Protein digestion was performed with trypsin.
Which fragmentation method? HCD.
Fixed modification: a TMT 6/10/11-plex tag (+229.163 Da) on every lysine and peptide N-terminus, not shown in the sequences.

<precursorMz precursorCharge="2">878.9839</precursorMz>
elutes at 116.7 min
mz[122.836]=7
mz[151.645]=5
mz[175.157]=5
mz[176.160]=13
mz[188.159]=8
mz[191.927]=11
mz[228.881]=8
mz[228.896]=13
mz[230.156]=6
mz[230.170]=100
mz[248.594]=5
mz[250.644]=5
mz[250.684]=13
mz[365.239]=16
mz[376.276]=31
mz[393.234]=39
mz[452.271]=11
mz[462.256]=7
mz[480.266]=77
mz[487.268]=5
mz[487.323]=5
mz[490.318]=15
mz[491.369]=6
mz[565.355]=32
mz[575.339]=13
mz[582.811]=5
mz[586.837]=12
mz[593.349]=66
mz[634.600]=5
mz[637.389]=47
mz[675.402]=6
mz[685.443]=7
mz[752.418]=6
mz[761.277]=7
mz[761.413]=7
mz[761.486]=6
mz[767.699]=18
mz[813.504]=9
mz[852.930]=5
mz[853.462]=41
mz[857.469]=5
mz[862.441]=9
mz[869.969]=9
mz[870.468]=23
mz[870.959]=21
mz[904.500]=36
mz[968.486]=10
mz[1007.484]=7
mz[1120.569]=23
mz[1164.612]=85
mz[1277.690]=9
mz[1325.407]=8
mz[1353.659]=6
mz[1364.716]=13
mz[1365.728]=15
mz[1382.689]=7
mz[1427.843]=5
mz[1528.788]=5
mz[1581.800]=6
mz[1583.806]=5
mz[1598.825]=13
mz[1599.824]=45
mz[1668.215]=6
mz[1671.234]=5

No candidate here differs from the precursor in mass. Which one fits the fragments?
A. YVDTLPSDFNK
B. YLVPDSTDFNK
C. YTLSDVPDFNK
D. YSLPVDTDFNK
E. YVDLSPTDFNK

Answer: D
For the b and y ions, the match counts are 7 for A, 9 for B, 7 for C, 15 for D and 9 for E.

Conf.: 99%
Fragment annotation:
230.170  intact tag
1164.612  y(8)
480.266  b(2)
593.349  b(3)
637.389  y(3)
853.462  y(5)
393.234  b(1)
904.500  b(6)
565.355  a(3)
376.276  y(1)
870.468  precursor-NH3++
1120.569  b(8)
365.239  a(1)
490.318  y(2)
1365.728  y(10) isotope
1364.716  y(10)
575.339  b(3)-H2O
452.271  a(2)
968.486  y(6)
1277.690  y(9)
869.969  precursor-H2O++
462.256  b(2)-H2O
752.418  y(4)
582.811  y(8)++